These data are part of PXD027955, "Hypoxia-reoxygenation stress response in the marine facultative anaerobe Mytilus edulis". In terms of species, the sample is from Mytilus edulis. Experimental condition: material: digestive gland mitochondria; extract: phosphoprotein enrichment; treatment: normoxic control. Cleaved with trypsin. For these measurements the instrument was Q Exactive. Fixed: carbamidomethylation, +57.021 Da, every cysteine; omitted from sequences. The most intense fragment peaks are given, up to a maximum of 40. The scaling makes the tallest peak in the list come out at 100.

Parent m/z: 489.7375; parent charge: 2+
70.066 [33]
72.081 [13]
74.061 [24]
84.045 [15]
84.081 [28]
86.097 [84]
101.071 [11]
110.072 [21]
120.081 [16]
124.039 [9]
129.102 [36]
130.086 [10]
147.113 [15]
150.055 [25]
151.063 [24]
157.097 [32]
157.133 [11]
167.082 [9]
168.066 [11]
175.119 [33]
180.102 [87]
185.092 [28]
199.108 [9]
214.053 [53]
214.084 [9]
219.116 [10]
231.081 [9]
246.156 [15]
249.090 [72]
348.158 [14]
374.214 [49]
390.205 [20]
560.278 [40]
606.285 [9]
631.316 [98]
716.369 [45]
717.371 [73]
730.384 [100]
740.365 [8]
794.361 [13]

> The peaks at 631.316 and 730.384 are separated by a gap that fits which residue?
The gap amounts to 99.068; the matching residue is valine (V) at residue mass 99.068.

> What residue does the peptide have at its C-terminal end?
Residue: arginine (R).

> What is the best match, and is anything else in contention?
TM[+15.9949]VAADAQR (0.99)

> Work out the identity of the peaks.
| m/z | ion |
|---|---|
| 730.384 | y(7)+ |
| 631.316 | y(6)+ |
| 249.090 | b(2)+ |
| 374.214 | y(3)+ |
| 560.278 | y(5)+ |
| 175.119 | y(1)+ |
| 185.092 | b(2)-CH4SO+ |
| 74.061 | a(1)+ |
| 84.045 | Q-NH3 immonium |
| 348.158 | b(3)+ |
| 72.081 | V immonium |
| 101.071 | Q immonium |
| 231.081 | b(2)-H2O+ |